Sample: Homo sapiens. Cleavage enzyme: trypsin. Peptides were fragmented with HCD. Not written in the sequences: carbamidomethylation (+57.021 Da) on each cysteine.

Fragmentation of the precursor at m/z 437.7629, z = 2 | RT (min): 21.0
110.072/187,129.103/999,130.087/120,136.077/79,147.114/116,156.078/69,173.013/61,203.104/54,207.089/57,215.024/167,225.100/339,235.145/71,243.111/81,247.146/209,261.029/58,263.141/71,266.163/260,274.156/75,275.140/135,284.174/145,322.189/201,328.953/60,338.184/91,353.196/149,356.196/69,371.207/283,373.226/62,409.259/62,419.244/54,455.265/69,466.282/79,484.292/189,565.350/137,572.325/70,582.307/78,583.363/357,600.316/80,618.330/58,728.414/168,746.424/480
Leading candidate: KYVISHK
ID confidence: 99%
Formula: C41H67N11O10 | Calculated monoisotopic mass: 873.5072 Da | Precursor mass error: +4.6 ppm | Intensity explained: 77% | Backbone bonds with an ion: 6 of 6 | Source protein: Acetyl-coenzyme A thioesterase (ACOT12, Q8WYK0) | Taxon: Homo sapiens | Observed mass: 873.511 Da | Residues the ladder does not order: none
Fragment assignments:
ion	m/z
y1	147.114
y2	284.174
y3	371.207
y4	484.292
y5	583.363
y6	746.424
b6	728.414
y1-H2O	129.103
y1-NH3	130.087
y2-H2O	266.163
y3-H2O	353.196
y4-H2O	466.282
y5-H2O	565.350
b2-H2O	274.156
b2-NH3	275.140
b3-H2O	373.226
b6-NH3^2	356.196
internal SH-H2O	207.089
internal SH	225.100
internal YV-CO	235.145
internal YV	263.141
internal ISH	338.184
imm H	110.072
imm Y	136.077